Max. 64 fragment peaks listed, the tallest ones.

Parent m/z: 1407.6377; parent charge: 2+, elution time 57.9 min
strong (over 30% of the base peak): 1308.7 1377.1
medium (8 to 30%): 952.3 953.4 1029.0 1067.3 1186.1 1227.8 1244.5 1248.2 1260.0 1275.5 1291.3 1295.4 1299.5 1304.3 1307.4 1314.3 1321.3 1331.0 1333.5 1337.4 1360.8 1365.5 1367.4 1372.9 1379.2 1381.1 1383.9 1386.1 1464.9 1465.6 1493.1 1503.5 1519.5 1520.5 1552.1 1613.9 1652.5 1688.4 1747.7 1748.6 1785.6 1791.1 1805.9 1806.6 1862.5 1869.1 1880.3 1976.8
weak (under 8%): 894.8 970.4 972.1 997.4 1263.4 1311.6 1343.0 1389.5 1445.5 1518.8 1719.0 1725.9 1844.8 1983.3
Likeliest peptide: TPGATGHEEEGPQLDVEDLNTGFEGSK
Conf.: strong
Modifications: none
Chemical formula: C118H180N32O48
Bond coverage: 7 of 26
Precursor neutral mass: 2813.261 Da
Residues whose order the peaks leave open: T1-P2, G3-A4, T5-G11, P12-Q13, L14-D15, V16-E17, L19-K27
Annotated peaks: y9 (952.3); y10 (1067.3); y23++ (1244.5); a13 (1263.4); b13 (1291.3); y12 (1295.4); y25++ (1308.7); b15 (1519.5); b15 M+1 (1520.5); b17 (1747.7); y16 (1748.6); b18-H2O (1844.8); b18 (1862.5)

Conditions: The proteins were cleaved with trypsin. Fragmentation used: CID. Fragments were measured at unit resolution, so match them within 0.5 m/z.